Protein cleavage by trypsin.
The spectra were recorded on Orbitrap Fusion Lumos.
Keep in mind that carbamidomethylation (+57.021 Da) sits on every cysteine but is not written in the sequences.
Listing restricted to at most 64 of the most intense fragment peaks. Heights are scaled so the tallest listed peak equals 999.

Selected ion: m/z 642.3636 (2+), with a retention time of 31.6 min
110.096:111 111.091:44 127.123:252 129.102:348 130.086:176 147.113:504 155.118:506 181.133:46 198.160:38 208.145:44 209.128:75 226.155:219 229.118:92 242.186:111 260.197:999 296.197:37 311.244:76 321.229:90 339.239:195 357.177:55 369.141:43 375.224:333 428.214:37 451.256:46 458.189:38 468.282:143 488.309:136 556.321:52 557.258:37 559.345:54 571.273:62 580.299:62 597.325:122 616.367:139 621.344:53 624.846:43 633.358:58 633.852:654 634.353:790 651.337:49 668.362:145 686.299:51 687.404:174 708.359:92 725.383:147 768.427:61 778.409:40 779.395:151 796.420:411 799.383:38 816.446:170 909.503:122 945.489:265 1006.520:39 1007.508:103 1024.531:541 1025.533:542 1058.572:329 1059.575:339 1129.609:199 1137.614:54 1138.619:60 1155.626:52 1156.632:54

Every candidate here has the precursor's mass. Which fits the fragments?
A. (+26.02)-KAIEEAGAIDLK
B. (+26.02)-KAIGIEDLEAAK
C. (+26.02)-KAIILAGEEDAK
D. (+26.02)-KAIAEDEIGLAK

Answer: A ((+26.02)-KAIEEAGAIDLK). Matched b and y ions stand at 22 for A, 8 for B, 8 for C and 8 for D.

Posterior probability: 90%
Fragment matches: 127.123 a1 | 129.102 y1-H2O | 130.086 y1-NH3 | 147.113 y1 | 155.118 b1 | 198.160 a2 | 208.145 b2-H2O | 209.128 b2-NH3 | 226.155 b2 | 229.118 internal ID | 242.186 y2-H2O | 260.197 y2 | 311.244 a3 | 321.229 b3-H2O | 339.239 b3 | 357.177 internal GAID | 375.224 y3 | 451.256 b4-NH3 | 468.282 b4 | 488.309 y4 | 559.345 y5 | 580.299 b5-NH3 | 597.325 b5 | 616.367 y6 | 633.358 precursor-H2O++ | 633.852 precursor-NH3++ | 634.353 precursor-NH3++ M+1 | 651.337 b6-NH3 | 668.362 b6 | 687.404 y7 | 708.359 b7-NH3 | 725.383 b7 | 768.427 a8 | 778.409 b8-H2O | 779.395 b8-NH3 | 796.420 b8 | 816.446 y8 | 909.503 b9 | 945.489 y9 | 1006.520 b10-H2O | 1007.508 b10-NH3 | 1024.531 b10 | 1025.533 b10 M+1 | 1058.572 y10 | 1059.575 y10 M+1 | 1129.609 y11 | 1137.614 b11 | 1138.619 b11 M+1